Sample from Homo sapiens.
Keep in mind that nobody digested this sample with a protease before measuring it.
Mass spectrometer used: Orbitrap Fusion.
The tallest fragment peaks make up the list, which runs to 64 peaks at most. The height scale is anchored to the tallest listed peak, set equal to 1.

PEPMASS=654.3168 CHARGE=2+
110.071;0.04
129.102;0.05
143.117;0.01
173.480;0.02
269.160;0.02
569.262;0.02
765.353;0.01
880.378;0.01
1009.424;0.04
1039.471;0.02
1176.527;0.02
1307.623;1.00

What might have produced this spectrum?
GIKEDTEEHHL 99%

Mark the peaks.
- 269.160: y2
- 765.353: y6
- 880.378: y7
- 1009.424: y8
- 569.262: y9^2+
- 1039.471: b9
- 1176.527: b10
- 143.117: a2
- 1307.623: parent
- 110.071: immonium H

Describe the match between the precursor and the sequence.
The calculated m/z is 654.3149, so the error is +2.8 ppm.

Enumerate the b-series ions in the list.
b9 and b10.